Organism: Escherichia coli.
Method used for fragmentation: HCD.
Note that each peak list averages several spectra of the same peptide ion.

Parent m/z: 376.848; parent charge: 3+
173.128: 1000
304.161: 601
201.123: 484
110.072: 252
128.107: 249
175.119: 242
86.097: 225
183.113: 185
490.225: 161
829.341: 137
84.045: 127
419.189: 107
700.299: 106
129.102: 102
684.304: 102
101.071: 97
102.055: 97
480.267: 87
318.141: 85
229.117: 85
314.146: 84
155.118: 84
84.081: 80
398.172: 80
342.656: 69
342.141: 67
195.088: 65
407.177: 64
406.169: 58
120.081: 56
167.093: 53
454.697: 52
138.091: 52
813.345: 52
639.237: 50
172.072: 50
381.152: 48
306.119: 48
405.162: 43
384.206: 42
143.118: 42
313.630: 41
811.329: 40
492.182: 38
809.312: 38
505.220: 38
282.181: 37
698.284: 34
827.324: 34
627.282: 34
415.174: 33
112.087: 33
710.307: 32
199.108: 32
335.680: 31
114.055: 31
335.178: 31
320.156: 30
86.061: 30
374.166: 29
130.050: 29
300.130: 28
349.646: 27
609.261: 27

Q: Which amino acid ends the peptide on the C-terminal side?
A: R, that is, arginine.

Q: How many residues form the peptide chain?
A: 10 residues.

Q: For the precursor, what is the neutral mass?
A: 1127.522 Da, from (m/z − 1.00728) × 3.

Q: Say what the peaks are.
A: 84.05 -> imm(E-H2O); 102.06 -> imm(E); 110.07 -> imm(H); 112.09 -> imm(R-NH3); 167.09 -> GH-CO internal; 173.13 -> a2; 175.12 -> y1; 183.11 -> b2-H2O; 195.09 -> GH internal; 201.12 -> b2; 304.16 -> y2; 314.15 -> y5 2+; 320.16 -> b6 2+; 342.66 -> y6 2+; 381.15 -> GHAD internal; 398.17 -> y7-H2O 2+; 407.18 -> y7 2+; 419.19 -> y3; 490.23 -> y4; 627.28 -> y5; 684.30 -> y6; 813.35 -> y7

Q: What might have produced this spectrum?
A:
* VTV[+15.9949]EGHADER (0.99)

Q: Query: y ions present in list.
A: y1, y2, y3, y4, y5, y6 and y7.

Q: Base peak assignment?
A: The ion at m/z 173.128 is a2, corresponding to the first 2 residues (VT), charge 1+, minus CO.

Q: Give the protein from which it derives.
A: Peptidoglycan-associated lipoprotein (pal, P0A912), residues 103 to 112.